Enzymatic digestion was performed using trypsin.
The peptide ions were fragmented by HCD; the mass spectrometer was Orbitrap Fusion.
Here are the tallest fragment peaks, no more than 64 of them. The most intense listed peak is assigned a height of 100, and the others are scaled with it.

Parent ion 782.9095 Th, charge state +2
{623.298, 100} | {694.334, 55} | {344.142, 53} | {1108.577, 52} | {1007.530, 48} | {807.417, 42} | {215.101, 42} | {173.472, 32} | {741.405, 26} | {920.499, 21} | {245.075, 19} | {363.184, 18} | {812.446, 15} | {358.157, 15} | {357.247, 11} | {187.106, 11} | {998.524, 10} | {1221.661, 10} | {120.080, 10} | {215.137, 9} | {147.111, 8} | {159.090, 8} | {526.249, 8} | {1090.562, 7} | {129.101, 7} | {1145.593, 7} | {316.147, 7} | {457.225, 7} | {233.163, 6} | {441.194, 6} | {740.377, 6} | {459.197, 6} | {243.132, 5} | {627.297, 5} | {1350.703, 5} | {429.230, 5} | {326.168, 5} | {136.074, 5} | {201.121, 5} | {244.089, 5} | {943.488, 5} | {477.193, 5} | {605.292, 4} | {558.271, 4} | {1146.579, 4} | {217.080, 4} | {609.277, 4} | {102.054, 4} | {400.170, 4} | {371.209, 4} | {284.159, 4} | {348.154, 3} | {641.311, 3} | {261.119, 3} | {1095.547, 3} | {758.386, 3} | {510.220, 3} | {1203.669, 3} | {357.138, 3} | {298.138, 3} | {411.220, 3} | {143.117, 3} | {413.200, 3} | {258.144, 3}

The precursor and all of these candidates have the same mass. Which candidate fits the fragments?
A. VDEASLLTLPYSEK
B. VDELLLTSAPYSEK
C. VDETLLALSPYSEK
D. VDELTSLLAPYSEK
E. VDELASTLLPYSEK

VDELTSLLAPYSEK, listed as D. Totals of matched b and y ions: 8 for A, 11 for B, 10 for C, 16 for D and 10 for E.

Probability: 99%
Peak assignments:
y1+	147.111
y3+	363.184
y4+	526.249
y5+	623.298
y6+	694.334
y7+	807.417
y8+	920.499
y9+	1007.530
y10+	1108.577
y11+	1221.661
y12+	1350.703
b2+	215.101
b3+	344.142
b4+	457.225
b5+	558.271
b7+	758.386
y1-H2O+	129.101
y2-H2O+	258.144
y5-H2O+	605.292
y10-H2O+	1090.562
b6-H2O+	627.297
b7-H2O+	740.377
a2+	187.106
a3+	316.147
a4+	429.230
int. SL	201.121
int. LT	215.137
int. SE	217.080
int. EL	243.132
int. DE	245.075
int. PY	261.119
int. PYS	348.154
int. DEL	358.157
int. PYSE	477.193
imm. E	102.054
imm. Y	136.074